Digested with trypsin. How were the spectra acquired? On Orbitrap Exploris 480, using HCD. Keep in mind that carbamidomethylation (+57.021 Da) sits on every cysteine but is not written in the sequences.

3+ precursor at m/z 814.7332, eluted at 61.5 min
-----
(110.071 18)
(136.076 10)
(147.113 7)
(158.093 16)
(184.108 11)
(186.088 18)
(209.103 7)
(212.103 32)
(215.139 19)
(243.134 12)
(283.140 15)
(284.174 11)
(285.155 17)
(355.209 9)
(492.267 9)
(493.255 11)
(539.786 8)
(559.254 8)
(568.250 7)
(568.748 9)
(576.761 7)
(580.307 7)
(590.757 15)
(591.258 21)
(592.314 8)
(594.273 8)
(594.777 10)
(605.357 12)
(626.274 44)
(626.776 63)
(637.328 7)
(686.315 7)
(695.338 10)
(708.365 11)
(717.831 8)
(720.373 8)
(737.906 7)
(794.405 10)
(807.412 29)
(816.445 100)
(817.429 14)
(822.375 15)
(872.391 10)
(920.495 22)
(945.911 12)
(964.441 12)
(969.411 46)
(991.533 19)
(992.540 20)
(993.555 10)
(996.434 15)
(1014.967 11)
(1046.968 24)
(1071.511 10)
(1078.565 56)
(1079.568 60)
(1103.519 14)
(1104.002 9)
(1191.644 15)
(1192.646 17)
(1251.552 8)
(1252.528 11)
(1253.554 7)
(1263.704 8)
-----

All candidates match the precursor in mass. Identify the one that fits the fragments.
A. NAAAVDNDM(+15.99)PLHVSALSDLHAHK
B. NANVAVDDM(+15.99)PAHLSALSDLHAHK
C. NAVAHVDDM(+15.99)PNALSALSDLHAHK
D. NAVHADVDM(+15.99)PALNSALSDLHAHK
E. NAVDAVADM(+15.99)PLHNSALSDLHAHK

Candidate C. How many b and y ions does each candidate match? 12 for A, 15 for B, 21 for C, 16 for D and 13 for E.

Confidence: 0.98
Interpreted peaks:
b12^2+ M+1 626.776
y10 M+1 1079.568
y10 1078.565
b9 969.411
b12^2+ 626.274
internal-PN 212.103
y7 807.412
y8 920.495
b11^2+ M+1 591.258
y9 M+1 992.540
y9 991.533
b2 186.088
immonium H 110.071
b3 285.155
y11 M+1 1192.646
a2 158.093
b8 822.375
internal-PNA 283.140
b11^2+ 590.757
y11 1191.644
y5 605.357
internal-PN-28 184.108
y2 284.174
b5 493.255
b21-17^2+ 1071.511
y4 492.267
y3 355.209
b12 1251.552
y6 720.373
y10^2+ 539.786
b14-17^2+ 717.831
b6 592.314
y1 147.113
internal-AH 209.103